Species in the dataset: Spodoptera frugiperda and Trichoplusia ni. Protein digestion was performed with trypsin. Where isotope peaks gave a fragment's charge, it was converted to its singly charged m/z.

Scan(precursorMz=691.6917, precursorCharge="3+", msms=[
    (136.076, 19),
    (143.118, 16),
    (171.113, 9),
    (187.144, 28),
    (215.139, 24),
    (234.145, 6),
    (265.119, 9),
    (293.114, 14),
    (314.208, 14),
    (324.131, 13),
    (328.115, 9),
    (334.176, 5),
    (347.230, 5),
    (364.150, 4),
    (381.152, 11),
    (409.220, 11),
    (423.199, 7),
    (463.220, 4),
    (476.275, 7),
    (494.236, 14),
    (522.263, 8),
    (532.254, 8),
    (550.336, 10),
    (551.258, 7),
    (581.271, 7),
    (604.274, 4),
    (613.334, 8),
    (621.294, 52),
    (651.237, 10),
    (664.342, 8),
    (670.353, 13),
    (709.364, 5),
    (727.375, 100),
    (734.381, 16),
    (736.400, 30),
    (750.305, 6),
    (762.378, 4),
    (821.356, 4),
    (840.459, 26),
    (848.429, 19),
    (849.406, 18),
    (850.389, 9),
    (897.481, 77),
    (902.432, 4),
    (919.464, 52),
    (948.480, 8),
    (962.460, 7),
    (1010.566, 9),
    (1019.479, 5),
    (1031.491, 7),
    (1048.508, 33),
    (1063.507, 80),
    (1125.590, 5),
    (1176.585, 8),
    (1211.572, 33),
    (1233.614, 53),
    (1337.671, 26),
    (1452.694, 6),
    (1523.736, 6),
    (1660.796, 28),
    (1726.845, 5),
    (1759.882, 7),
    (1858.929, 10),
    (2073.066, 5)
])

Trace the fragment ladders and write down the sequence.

A neutral mass of 2072.053 Da follows from the precursor at m/z 691.6917 with charge 3+.

With water plus a proton (19.018) as the starting point, the y ladder from the C-terminus reads:
y2 234.145: +215.127 = a gap that fits K + S (order open)
y3 347.230: +113.085 = L/I
y4 476.275: +129.045 = E
y5 613.334: +137.059 = H
y6 670.353: +57.019 = G
y7 727.375: +57.022 = G
y8 840.459: +113.084 = L/I
y9 897.481: +57.022 = G
y10 1010.566: +113.085 = L/I
y11 1125.590: +115.024 = D
y13 1337.671: +212.081 = a gap that fits D + P (order open)
y14 1452.694: +115.023 = D
y15 1523.736: +71.042 = A
y16 1660.796: +137.060 = H
y18 1858.929: +198.133 = a mass that would fit V + V
Remainder from the last y ion to MH+: 214.13 = a gap that fits L/I + T (order open)

b ladder as read from the N-terminus, with a proton (1.007) as the base:
b2 215.139: +214.132 = a gap that fits L/I + T (order open)
b3 314.208: +99.069 = V
b5 550.336: +236.128 = a gap that fits H + V (order open)
b? 736.400: +186.064 = a gap that fits W, or A + D, or E + G (order open)
b? 948.480: +212.080 = a gap that fits D + P (order open)
b? 1063.507: +115.027 = D
b? 1176.585: +113.078 = L/I
b? 1233.614: +57.029 = G
b? 1726.845: +493.231 = a gap that this step does not resolve
MH+ less water exceeds the last b ion by 328.20, corresponding to a gap that this step does not resolve

Joining the ladders at b 314.208 and y 1660.796: 99.06 = V

Reading, N- to C-terminus: <gap 214.132>VVHAD<gap 212.080>DLGLGGHEL<gap 215.127> (unresolved stretches are given as masses). Leu and Ile weigh the same, so both are written L.

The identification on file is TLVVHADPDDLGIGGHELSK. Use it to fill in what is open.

- TL: calculated 214.132, observed 214.132
- PD: calculated 212.080, observed 212.080
- SK: calculated 215.127, observed 215.127
Its calculated mass is 2072.054 Da, and the precursor gives 2072.053.

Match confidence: 99%
Ion assignments:
143.12 → int. LG-CO
171.11 → int. LG
187.14 → a2
215.14 → b2
234.15 → y2
314.21 → b3
324.13 → int. HAD
328.12 → int. DPD
347.23 → y3
381.15 → int. GGHE
423.20 → int. VHAD
476.28 → y4
532.25 → b10^2
550.34 → b5
613.33 → y5
670.35 → y6
709.36 → y7-H2O
727.38 → y7
736.40 → b7
762.38 → y15^2
840.46 → y8
897.48 → y9
948.48 → b9
1010.57 → y10
1063.51 → b10
1125.59 → y11
1176.59 → b11
1233.61 → b12
1337.67 → y13
1452.69 → y14
1523.74 → y15
1660.80 → y16
1726.85 → b17
1858.93 → y18
2073.07 → p